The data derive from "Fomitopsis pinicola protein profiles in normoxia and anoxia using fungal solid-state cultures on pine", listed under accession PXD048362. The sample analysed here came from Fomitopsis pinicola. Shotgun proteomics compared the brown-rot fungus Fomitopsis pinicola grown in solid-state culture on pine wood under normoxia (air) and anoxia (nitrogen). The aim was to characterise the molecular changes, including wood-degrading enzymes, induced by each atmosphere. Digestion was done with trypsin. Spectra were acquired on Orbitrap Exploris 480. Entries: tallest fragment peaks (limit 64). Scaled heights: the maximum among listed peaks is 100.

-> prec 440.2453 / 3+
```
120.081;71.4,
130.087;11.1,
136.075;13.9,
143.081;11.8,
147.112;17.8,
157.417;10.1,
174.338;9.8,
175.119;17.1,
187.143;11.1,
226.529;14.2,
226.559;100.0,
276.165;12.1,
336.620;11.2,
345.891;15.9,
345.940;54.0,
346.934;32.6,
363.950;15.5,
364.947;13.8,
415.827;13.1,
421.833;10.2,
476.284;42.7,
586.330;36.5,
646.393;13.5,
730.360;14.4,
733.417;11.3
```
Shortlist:
1. FGRPQSGLSLTR 99%
Modified residues: none; Elemental formula: C57H95N19O17; Calculated monoisotopic mass: 1317.7153 Da; Error: -1.0 ppm; Bond coverage: 7 of 11; Measured neutral mass: 1317.714 Da
What each peak is: 120.081: imm. F; 175.119: y(1); 276.165: y(2); 476.284: y(4); 586.330: y(11) 2+; 646.393: y(6); 730.360: b(7); 733.417: y(7)